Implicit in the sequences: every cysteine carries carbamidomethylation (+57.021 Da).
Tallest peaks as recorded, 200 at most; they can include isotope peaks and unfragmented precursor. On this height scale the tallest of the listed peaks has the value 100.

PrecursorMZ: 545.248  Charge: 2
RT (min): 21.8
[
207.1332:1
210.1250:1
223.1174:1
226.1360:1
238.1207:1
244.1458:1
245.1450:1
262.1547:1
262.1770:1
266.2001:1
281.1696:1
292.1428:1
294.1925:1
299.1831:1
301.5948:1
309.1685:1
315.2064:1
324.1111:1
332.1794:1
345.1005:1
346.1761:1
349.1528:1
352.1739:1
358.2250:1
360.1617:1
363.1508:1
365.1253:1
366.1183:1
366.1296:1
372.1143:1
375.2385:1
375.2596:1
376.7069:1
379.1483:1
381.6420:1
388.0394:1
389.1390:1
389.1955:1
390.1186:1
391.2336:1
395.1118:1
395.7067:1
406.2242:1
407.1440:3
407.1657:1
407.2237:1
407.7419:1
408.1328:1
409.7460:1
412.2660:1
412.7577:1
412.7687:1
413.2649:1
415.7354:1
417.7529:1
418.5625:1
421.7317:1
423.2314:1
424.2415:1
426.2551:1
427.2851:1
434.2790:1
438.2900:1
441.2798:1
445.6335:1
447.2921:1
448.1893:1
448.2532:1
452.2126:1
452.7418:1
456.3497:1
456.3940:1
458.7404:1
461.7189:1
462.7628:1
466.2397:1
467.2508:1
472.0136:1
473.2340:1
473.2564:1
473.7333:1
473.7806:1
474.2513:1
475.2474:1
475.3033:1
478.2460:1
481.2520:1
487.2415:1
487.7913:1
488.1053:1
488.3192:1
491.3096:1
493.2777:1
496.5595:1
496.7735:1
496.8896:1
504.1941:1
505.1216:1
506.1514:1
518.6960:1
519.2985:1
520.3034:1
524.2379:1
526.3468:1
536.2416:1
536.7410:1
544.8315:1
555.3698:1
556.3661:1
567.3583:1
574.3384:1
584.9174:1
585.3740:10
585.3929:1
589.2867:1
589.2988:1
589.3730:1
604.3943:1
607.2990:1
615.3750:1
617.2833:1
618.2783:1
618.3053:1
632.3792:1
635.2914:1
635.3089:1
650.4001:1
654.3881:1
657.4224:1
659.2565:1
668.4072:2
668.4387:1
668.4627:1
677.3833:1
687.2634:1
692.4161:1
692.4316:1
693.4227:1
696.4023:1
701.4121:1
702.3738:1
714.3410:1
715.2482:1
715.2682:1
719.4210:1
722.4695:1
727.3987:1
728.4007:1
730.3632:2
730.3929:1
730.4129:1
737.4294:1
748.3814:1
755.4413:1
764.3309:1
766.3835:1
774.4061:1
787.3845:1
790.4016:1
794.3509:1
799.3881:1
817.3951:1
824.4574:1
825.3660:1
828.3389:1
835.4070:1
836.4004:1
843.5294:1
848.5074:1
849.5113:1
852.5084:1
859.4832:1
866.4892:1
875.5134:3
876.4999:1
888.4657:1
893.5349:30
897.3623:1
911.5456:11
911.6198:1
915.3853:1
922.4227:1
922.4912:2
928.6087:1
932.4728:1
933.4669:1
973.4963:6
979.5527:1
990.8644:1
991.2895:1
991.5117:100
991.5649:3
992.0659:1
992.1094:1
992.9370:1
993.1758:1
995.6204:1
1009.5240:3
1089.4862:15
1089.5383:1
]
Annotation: 262.1547 y2, 301.5948 b4²⁺, 324.1111 b2, 375.2385 y3, 407.1440 b3-H3PO4, 412.7577 y7-H3PO4²⁺, 452.7418 y7-H2O²⁺, 488.3192 y4, 504.1941 b4-H3PO4, 505.1216 b3, 536.2416 p-H2O²⁺, 536.7410 p-H2O²⁺ iso1, 567.3583 y5-H2O, 585.3740 y5, 617.2833 b5-H3PO4, 668.4072 y6-H3PO4, 687.2634 a5, 715.2482 b5, 730.3632 b6-H3PO4, 748.3814 y6-H2O, 766.3835 y6, 817.3951 b7-H3PO4, 828.3389 b6, 897.3623 b7-H2O, 915.3853 b7, 922.4912 y7, 1089.4862 p
Best hit: S(+79.97)RT(+79.97)PLISR
Match probability: 90%
Chemical formula: C39H74N14O18P2
Explained intensity: 17%
Cleavages seen: 7 of 7
From protein: Serine/arginine repetitive matrix protein 2 (SRRM2, Q9UQ35)

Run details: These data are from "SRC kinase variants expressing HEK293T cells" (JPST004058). Organism of origin: Homo sapiens. Sample details: strain: HEK293T; material: cell lysate; extract: TiO2 phosphopeptide enrichment; genotype: GFP only (control). The digesting enzyme was trypsin.